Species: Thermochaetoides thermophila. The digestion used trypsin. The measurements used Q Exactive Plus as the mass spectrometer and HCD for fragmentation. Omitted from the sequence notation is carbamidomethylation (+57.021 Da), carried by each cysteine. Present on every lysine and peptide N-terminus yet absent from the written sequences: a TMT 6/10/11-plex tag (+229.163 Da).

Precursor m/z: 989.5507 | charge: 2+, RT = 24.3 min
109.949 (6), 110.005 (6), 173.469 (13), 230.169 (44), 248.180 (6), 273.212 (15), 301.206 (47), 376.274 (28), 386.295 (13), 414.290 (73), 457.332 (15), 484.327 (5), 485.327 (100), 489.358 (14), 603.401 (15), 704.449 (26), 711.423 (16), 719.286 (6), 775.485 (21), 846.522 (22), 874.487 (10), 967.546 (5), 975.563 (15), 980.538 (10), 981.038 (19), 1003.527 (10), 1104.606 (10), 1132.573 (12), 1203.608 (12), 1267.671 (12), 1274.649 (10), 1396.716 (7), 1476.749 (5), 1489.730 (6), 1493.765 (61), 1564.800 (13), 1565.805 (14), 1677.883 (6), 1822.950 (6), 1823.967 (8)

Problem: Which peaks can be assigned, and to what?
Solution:
376.274,y1 +K
489.358,y2 +L
603.401,y3 +N
704.449,y4 +T
775.485,y5 +A
846.522,y6 +A
975.563,y7 +E
1104.606,y8 +E
1267.671,y9 +Y
1396.716,y10 +E
1493.765,y11 +P
1564.800,y12 +A
1677.883,y13 +L
301.206,b1 +A
414.290,b2 +L
485.327,b3 +A
711.423,b5 +PE
874.487,b6 +Y
1003.527,b7 +E
1132.573,b8 +E
1203.608,b9 +A
1274.649,b10 +A
1489.730,b12 +TN
1476.749,y11-NH3
273.212,a1
386.295,a2
457.332,a3
980.538,precursor-H2O++
981.038,precursor-NH3++
719.286,internal PEYEEA
230.169,whole tag
1565.805,y12 M+1

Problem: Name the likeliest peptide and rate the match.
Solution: ALAPEYEEAATNLK
Posterior probability: 0.99

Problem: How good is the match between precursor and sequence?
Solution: +2.2 ppm, based on a calculated m/z of 989.5485.

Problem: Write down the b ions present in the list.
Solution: b1, b2, b3, b5, b6, b7, b8, b9, b10 and b12.

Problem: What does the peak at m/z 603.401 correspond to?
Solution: The ion at m/z 603.401 is y3, corresponding to the last 3 residues (NLK), charge 1+.